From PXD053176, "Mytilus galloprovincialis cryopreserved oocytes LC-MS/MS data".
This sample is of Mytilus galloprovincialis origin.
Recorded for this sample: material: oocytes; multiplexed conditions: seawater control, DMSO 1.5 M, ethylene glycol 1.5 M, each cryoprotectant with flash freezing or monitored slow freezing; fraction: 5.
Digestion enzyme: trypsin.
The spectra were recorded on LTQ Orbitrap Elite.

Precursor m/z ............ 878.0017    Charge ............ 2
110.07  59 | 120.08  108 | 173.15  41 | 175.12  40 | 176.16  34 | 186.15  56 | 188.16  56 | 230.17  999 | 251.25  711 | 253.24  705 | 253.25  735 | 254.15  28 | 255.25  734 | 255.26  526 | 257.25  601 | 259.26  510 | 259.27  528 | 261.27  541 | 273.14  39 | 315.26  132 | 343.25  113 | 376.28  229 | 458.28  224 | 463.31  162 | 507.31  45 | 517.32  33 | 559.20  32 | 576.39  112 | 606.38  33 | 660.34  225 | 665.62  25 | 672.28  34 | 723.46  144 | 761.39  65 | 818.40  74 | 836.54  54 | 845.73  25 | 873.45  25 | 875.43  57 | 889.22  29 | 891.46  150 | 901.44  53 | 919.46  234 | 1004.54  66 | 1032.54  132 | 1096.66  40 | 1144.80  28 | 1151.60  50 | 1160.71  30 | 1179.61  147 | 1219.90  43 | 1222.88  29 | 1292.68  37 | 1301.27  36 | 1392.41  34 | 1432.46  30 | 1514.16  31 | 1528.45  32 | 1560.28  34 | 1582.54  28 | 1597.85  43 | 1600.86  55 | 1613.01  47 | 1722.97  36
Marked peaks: 376.28 y_1; 463.31 y_2; 576.39 y_3; 723.46 y_4; 836.54 y_5; 343.25 b_1; 458.28 b_2; 660.34 b_4; 761.39 b_5; 818.40 b_6; 919.46 b_7; 1032.54 b_8; 1179.61 b_9; 1292.68 b_10; 901.44 b_7-H2O; 315.26 a_1; 517.32 a_3; 891.46 a_7; 120.08 imm F; 230.17 whole tag
Best match: (+229.16)-IDSDTGTIFLSK(+229.16)
Match confidence: near certain, 99%
Alternative assignments: none
Calculated mass: 1753.9868 Da
Error: +1.2 ppm
Bond coverage: 10 of 11
From protein: Uncharacterized protein (MGAL_10B092203B, A0A8B6FEC8)
Position in protein: 331-342
Protein's organism: Mytilus galloprovincialis